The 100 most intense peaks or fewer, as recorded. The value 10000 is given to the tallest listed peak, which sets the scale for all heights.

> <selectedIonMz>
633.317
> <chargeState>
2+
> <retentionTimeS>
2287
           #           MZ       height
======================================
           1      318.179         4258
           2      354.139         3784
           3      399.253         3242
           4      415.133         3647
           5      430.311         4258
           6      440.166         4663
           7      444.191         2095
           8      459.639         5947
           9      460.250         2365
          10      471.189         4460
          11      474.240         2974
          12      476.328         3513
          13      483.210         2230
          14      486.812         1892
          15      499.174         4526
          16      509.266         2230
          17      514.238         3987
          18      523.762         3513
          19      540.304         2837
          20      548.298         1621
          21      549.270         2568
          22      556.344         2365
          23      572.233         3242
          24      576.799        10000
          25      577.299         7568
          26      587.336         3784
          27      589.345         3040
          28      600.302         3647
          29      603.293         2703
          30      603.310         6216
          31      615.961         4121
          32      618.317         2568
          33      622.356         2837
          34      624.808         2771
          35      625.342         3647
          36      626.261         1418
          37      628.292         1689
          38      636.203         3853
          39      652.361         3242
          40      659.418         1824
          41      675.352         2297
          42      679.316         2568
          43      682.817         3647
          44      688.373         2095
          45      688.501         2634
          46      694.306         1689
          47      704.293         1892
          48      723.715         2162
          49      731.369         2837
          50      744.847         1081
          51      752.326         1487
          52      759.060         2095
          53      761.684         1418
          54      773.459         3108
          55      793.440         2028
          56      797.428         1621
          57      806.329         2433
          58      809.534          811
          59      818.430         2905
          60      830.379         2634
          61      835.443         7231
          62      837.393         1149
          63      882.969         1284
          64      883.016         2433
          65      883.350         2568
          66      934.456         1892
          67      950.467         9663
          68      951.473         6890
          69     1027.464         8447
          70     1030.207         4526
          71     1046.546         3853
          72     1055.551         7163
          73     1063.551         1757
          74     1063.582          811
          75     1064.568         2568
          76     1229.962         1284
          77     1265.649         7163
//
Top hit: AMIDFTLNNAR
Match confidence: very high, 99%
Monoisotopic mass: 1264.6234 Da | Backbone bonds with an ion: 6 of 10 | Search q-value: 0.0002 | Protein's organism: Brucella abortus | Observed mass: 1264.619 Da | Order taken from the database: A1-M2, N8-R11
Assigned peaks: 474.240 is y(4); 523.762 is y(9)-17^2; 587.336 is y(5); 624.808 is p-17^2; 679.316 is b(6); 688.373 is y(6); 818.430 is y(7)-17; 835.443 is y(7); 950.467 is y(8); 951.473 is y(8) iso1; 1063.551 is y(9)

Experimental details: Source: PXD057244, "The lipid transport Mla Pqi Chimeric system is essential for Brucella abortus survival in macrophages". This one is from Brucella abortus. Sample conditions: material: cell lysate; extract: Strep-tag affinity pull-down of MpcA (MagStrep XT beads). The peptides come from proteins digested with trypsin. The measurements were made on timsTOF Pro.